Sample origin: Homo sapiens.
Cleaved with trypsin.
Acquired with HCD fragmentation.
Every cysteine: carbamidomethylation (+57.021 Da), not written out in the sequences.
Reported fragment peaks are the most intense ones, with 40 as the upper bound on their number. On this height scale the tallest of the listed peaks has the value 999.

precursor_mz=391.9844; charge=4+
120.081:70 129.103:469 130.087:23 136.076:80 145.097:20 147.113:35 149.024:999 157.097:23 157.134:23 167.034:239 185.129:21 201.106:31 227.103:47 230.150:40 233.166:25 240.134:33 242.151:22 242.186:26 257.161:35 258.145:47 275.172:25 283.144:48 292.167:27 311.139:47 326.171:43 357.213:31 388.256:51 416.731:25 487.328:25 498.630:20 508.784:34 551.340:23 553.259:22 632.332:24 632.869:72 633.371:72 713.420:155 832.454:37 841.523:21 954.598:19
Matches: {"ATKYFLKPEVLQK": 0.99}
Modified residues: none | Formula: C75H121N17O19 | Calculated monoisotopic mass: 1563.9025 Da | Precursor error: +3.8 ppm | Share of listed intensity explained: 43% | Bond coverage: 10 of 12 | Protein: Neutral cholesterol ester hydrolase 1 (NCEH1, Q6PIU2) | Protein positions: 165-177 | Taxon: Homo sapiens | Observed mass: 1563.908 Da | Stretches of unproven order: T2-K3, P8-E9
Explained peaks: 120.081 immonium F | 129.103 y1-H2O | 130.087 y1-NH3 | 136.076 immonium Y | 145.097 a2 | 147.113 y1 | 257.161 y2-H2O | 258.145 y2-NH3 | 275.172 y2 | 326.171 internal-PEV | 357.213 y6²⁺ | 388.256 y3 | 487.328 y4 | 498.630 y12³⁺ | 551.340 y9²⁺ | 632.869 y10²⁺ | 633.371 y10²⁺ 13C | 713.420 y6 | 841.523 y7 | 954.598 y8